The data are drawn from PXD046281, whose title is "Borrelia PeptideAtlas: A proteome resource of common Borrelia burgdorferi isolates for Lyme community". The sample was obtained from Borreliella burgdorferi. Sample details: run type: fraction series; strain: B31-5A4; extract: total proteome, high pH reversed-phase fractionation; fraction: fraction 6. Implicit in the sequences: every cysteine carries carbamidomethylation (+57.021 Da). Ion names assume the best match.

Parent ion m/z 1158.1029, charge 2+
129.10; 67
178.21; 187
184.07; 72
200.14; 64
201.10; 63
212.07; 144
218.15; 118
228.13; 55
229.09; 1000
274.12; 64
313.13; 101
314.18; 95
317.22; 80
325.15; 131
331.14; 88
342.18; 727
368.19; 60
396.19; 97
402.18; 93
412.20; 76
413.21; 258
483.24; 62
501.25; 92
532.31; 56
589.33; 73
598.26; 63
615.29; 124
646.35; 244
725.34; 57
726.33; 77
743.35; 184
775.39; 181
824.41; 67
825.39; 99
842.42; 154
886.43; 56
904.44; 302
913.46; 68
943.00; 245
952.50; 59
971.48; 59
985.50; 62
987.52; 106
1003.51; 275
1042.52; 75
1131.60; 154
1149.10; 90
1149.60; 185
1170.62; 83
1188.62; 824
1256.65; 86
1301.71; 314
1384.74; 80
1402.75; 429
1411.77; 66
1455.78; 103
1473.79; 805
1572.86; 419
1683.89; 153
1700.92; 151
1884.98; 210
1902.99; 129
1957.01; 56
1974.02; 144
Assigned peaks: 218.15 y2, 317.22 y3, 532.31 y6, 589.33 y7, 646.35 y8, 775.39 y9, 904.44 y10, 1003.51 y11, 1131.60 y12, 1188.62 y13, 1301.71 y14, 1402.75 y15, 1473.79 y16, 1572.86 y17, 1700.92 y18, 1902.99 y19, 1974.02 y20, 987.52 y20(2+), 229.09 b2, 342.18 b3, 413.21 b4, 615.29 b5, 743.35 b6, 842.42 b7, 913.46 b8, 1411.77 b13, 129.10 y1-H2O, 200.14 y2-H2O, 886.43 y10-H2O, 985.50 y11-H2O, 1170.62 y13-H2O, 1384.74 y15-H2O, 1455.78 y16-H2O, 1683.89 y18-NH3, 1884.98 y19-H2O, 943.00 y19-H2O(2+), 1957.01 y20-NH3, 212.07 b2-NH3, 325.15 b3-NH3, 396.19 b4-NH3, 598.26 b5-NH3, 725.34 b6-H2O, 726.33 b6-NH3, 824.41 b7-H2O, 825.39 b7-NH3, 201.10 a2, 314.18 a3, 1149.10 precursor-H2O(2+), 1149.60 precursor-NH3(2+), 228.13 internal-NI, 274.12 internal-AW[+15.9949], 331.14 internal-W[+15.9949]Q, 402.18 internal-AW[+15.9949]Q, 501.25 internal-NIAW[+15.9949]
Candidates: {"NNIAW[+15.9949]QVATLGKVEEGGGGTVAK": "99%"}
Mods: oxidation on W5 | Formula: C100H163N29O34 | Theoretical neutral mass: 2314.1917 Da | Share of listed intensity explained: 92% | Precursor neutral mass: 2314.191 Da